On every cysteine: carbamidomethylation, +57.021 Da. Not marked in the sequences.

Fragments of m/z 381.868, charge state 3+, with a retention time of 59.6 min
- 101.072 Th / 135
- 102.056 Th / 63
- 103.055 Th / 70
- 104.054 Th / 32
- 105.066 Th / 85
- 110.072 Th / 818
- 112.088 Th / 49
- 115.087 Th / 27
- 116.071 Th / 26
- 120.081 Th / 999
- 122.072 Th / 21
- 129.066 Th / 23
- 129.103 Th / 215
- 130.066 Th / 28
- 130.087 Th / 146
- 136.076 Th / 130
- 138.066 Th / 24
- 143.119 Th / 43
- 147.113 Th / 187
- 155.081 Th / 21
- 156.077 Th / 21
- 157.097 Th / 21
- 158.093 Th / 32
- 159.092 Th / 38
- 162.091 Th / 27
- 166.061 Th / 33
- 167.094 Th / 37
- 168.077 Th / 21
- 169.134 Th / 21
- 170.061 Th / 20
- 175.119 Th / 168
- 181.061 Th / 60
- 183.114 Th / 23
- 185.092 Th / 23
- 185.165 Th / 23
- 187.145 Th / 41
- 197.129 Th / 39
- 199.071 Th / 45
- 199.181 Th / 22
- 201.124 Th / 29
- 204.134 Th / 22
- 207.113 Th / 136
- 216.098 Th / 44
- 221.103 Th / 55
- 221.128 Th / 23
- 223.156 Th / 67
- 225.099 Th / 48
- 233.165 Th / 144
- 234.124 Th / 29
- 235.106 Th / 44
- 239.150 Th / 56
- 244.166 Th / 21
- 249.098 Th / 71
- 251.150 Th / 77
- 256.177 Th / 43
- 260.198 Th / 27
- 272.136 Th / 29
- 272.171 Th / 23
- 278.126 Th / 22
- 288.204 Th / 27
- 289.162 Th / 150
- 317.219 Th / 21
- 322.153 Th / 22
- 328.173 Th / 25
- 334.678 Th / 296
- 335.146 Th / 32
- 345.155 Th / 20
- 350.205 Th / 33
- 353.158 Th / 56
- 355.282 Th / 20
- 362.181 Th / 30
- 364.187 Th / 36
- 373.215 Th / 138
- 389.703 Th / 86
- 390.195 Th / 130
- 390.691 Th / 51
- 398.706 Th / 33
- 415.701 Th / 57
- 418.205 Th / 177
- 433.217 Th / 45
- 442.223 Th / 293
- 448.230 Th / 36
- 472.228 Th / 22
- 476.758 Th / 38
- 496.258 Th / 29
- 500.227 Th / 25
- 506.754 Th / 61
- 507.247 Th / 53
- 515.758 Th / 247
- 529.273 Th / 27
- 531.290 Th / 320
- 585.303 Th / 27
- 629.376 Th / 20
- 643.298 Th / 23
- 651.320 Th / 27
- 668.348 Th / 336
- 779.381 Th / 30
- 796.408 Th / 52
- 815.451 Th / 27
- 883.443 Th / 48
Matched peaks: 175.119 [y1 +R]; 289.162 [y2 +N]; 418.205 [y3 +Q(+0.98)]; 531.290 [y4 +L]; 668.348 [y5 +H]; 334.678 [y5²⁺]; 796.408 [y6 +Q]; 398.706 [y6²⁺]; 883.443 [y7 +S]; 442.223 [y7²⁺]; 515.758 [y8²⁺ +F]; 158.093 [y1-NH3]; 272.136 [y2-NH3]; 651.320 [y5-NH3]; 779.381 [y6-NH3]; 390.195 [y6-NH3²⁺]; 433.217 [y7-H2O²⁺]; 506.754 [y8-H2O²⁺]; 507.247 [y8-NH3²⁺]; 233.165 [a2]; 207.113 [internal FS-CO]; 216.098 [internal SQ]; 223.156 [internal HL-CO]; 235.106 [internal FS]; 251.150 [internal HL]; 335.146 [internal SQH-H2O]; 353.158 [internal SQH]; 500.227 [internal FSQH]; 101.072 [immonium Q]; 110.072 [immonium H]; 112.088 [immonium R-NH3]; 120.081 [immonium F]
First choice: IFSQHLQ(+0.98)NR
P(correct): 0.98
Elemental formula: C50H78N16O15 | Theoretical neutral mass: 1142.5833 Da | Explained intensity: 64% | Source protein: Presequence protease, mitochondrial (PITRM1, Q5JRX3) | Precursor neutral mass: 1142.582 Da

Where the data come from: The sample under study is from Homo sapiens. HLA class I peptidomes were profiled by immunoprecipitation and LC-MS/MS across several cancer cell lines and primary fibroblasts to examine how protein abundance and turnover shape antigen presentation. Peptides from multiple allelic binding specificities were identified, and binding motifs were determined. Conditions of this sample: material: cells; extract: HLA class I bound peptides (immunoprecipitation); fraction: SCX fraction 3. How were the ions fragmented? By HCD.